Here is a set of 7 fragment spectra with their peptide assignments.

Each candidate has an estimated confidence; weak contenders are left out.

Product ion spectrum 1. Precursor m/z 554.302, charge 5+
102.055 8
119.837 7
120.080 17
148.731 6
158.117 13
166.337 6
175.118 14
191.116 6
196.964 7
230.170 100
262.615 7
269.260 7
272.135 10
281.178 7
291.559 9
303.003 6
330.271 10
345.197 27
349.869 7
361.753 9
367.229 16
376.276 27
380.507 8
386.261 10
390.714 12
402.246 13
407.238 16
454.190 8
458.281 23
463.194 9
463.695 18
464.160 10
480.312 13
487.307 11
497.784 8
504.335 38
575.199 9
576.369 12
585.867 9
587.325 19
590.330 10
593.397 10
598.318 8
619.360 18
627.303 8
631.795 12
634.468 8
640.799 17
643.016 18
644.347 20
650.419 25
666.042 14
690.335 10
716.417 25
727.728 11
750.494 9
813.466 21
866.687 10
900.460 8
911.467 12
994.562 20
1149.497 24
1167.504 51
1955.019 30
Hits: {"[+229.1629]-DLEGENIEIVFAK[+229.1629]PPDQK[+229.1629] with a calcium ion in place of two protons (+37.947 Da) (unlocalised)": "90%"}
Ions assigned: immonium E (102.055); immonium F (120.080); intact tag (230.170); b1 (345.197); y1 (376.276); y5(2+) (407.238); b2 (458.281); y2-NH3 (487.307); y2 (504.335); int FAK[+229.1629] (576.369); y6(2+) (585.867); b3 (587.325); y3 (619.360); b4 (644.347); y4 (716.417); y15(3+) (727.728); y5 (813.466); b8-H2O (1149.497); b8 (1167.504); b13 (1955.019)

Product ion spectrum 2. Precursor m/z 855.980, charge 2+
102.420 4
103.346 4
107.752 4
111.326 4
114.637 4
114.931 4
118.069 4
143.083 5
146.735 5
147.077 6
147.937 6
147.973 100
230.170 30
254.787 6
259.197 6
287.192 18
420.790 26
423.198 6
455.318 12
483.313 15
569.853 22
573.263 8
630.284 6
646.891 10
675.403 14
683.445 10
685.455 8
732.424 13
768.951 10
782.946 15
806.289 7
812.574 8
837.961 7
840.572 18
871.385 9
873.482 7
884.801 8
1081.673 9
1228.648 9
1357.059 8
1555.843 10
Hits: {"[+229.1629]-GPVK[+229.1629]PSGGPGGGGTQ": "99%"}
Share of listed intensity explained: 47%
Protein match: Probable ATP-dependent RNA helicase DDX6 (DDX6, A0A8C0RCL5)
Location: 23-37
Peptide ends: one end was not made by the enzyme
Stretches of unproven order: P2-V3, P5-G7, P9-G10
Ions assigned: y1 (147.077); intact tag (230.170); a1 (259.197); b1 (287.192); a3 (455.318); b3 (483.313); b8(2+) (569.853); y7 (573.263); y8 (630.284); b10(2+) (646.891); b11(2+) (675.403); b13(2+) (732.424); b14(2+) (782.946); a4 (812.574); b4 (840.572); y11 (871.385); b7 (1081.673); y12 (1228.648)

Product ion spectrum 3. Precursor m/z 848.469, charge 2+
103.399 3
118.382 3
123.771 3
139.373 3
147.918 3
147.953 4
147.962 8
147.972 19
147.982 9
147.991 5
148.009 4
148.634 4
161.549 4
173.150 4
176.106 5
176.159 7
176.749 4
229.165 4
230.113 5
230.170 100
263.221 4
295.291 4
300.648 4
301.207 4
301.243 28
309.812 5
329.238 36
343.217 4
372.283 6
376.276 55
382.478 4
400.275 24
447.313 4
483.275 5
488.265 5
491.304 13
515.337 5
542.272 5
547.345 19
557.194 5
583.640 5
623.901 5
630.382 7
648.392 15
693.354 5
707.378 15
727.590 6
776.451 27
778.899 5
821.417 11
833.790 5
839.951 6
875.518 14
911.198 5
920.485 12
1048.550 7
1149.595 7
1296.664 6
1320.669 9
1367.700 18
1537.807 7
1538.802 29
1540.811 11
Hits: {"[+229.1629]-VAFTQVNSEDK[+229.1629]": "99%"}
Share of listed intensity explained: 65%
Peptide ends: one end was not made by the enzyme
Stretches of unproven order: S8-E9
Ions assigned: int TQ (230.113); intact tag (230.170); a1 (301.243); b1 (329.238); a2 (372.283); y1 (376.276); b2 (400.275); y2 (491.304); b3 (547.345); b4-H2O (630.382); b4 (648.392); y4 (707.378); b5 (776.451); y5 (821.417); prec-NH3(2+) (839.951); b6 (875.518); y6 (920.485); y7 (1048.550); y8 (1149.595); y9 (1296.664); b10 (1320.669); y10 (1367.700)

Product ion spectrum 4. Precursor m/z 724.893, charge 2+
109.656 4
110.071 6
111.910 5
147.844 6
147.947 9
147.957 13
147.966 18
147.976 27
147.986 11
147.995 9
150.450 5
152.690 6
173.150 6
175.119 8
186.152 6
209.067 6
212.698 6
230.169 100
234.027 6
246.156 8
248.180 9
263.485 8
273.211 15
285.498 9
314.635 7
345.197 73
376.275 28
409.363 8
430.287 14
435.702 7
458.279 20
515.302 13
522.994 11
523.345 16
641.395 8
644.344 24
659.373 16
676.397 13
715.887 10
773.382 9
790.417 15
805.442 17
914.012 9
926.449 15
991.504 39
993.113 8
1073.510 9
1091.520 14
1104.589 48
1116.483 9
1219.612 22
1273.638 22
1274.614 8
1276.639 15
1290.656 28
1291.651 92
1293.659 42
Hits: {"[+229.1629]-DLGEEH[+15.9949]FK[+229.1629]": "90%"}
Share of listed intensity explained: 47%
Protein match: Albumin (ALB, P02769)
Location: 37-44
Stretches of unproven order: none
Ions assigned: immonium H (110.071); intact tag (230.169); b1 (345.197); y1 (376.275); a2 (430.287); b2 (458.279); b3 (515.302); y2 (523.345); b4 (644.344); y3-NH3 (659.373); y3 (676.397); prec-H2O(2+) (715.887); b5 (773.382); y4 (805.442); b6 (926.449); y6 (991.504); b7 (1073.510); y7 (1104.589)

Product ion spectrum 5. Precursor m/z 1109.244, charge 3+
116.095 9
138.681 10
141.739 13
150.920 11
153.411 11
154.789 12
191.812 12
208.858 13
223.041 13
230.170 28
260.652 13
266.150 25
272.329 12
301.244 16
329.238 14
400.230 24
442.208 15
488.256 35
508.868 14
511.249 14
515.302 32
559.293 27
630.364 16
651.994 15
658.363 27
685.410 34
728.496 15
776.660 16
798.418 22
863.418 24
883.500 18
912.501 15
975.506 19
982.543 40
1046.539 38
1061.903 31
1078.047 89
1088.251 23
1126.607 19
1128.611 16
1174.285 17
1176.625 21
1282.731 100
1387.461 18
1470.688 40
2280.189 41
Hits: {"[+229.1629]-EEAVM[+15.9949]GLAPPATGSAVGSGDPAEVK[+229.1629]EPQR at M+1": "90%"}
Share of listed intensity explained: 38%
Stretches of unproven order: E1-E2, M5-L7, P9-D20, P21-E26, P27-R29
Ions assigned: intact tag (230.170); int APP (266.150); y3 (400.230); b2 (488.256); int PPATGS (511.249); b3 (559.293); a4 (630.364); b4 (658.363); b6-CH4SO (798.418); b7 (975.506); b8-CH4SO (982.543); b8 (1046.539); y9 (1282.731)

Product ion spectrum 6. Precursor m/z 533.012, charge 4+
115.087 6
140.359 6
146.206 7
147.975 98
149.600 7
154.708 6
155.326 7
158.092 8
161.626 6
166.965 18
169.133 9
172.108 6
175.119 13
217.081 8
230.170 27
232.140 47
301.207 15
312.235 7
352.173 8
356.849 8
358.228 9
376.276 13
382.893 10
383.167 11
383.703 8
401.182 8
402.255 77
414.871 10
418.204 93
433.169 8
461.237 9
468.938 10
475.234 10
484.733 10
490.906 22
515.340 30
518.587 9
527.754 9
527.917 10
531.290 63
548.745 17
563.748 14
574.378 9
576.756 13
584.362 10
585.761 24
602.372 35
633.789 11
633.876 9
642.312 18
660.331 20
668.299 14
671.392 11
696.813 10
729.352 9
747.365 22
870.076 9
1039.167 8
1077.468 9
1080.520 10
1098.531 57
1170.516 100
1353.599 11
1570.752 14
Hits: {"[+229.1629]-ATLSSSSGPDLVSELGEGR with a calcium ion in place of two protons (+37.947 Da); the site is not settled": "90%"}
Protein match: LIM domain 7 (LMO7, A0A8C0QLF0)
Location: 1112-1130
Ions assigned: y1-NH3 (158.092); y1 (175.119); int SE (217.081); intact tag (230.170); y2 (232.140); b1 (301.207); y4-NH3 (401.182); b2 (402.255); y4 (418.204); b3 (515.340); y5 (531.290); a4 (574.378); b4-H2O (584.362); b4 (602.372); y12(2+) (633.789); y6 (660.331); y13-H2O(2+) (668.299); b5-H2O (671.392); y7-H2O (729.352); y7 (747.365); b10 (1170.516); y13 (1353.599)

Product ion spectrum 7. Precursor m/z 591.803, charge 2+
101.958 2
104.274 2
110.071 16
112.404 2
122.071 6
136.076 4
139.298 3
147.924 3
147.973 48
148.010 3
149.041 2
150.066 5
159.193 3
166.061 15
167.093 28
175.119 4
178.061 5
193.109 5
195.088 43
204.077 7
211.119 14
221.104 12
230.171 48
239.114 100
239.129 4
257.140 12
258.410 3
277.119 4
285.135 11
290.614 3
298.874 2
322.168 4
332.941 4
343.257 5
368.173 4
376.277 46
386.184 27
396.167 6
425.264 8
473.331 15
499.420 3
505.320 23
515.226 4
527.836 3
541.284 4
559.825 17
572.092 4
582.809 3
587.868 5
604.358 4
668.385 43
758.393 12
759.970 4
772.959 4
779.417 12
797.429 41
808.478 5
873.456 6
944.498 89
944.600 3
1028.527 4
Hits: {"THFEYEK[+229.1629]": "99%"}
Share of listed intensity explained: 62%
Protein match: Tight junction protein 1 (TJP1, O97758)
Location: 522-528
Stretches of unproven order: none
Ions assigned: immonium H (110.071); immonium Y (136.076); a2 (211.119); b2-H2O (221.104); intact tag (230.171); b2 (239.114); int HF-CO (257.140); int FE (277.119); int HF (285.135); b3-H2O (368.173); y1 (376.277); b3 (386.184); y2 (505.320); b4 (515.226); y6(2+) (541.284); y3 (668.385); y4-H2O (779.417); y4 (797.429); y5 (944.498)

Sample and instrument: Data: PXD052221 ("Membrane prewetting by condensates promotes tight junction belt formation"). The sample was prepared from Canis lupus familiaris. For digestion, trypsin was used. Instrument = Orbitrap Fusion Lumos.